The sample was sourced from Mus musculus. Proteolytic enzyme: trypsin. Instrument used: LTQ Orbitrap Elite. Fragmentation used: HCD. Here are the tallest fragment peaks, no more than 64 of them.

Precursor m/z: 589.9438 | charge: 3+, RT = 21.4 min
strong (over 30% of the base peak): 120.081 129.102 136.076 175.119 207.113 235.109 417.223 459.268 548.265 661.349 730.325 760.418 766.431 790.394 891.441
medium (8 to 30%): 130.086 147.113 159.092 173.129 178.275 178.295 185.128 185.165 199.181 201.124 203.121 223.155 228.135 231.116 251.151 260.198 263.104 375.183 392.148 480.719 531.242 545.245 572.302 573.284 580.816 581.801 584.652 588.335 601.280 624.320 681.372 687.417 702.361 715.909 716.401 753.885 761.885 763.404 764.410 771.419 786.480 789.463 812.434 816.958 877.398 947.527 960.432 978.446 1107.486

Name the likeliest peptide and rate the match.
- RMSPEEFTEIMNQR - near certain, 99%

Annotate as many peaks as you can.
F immonium 120.08
b6 730.33
y4 548.27
y5 661.35
y6 790.39
y1 175.12
y3 417.22
y7 891.44
b5 601.28
b9 1107.49
b7 877.40
b9-H2O++ 545.25
b8-H2O 960.43
b8-H2O++ 480.72
b3 375.18
a5 573.28
y4-NH3 531.24
b8 978.45

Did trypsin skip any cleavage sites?
1 skipped, after R1.

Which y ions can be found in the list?
y1, y3, y4, y5, y6 and y7.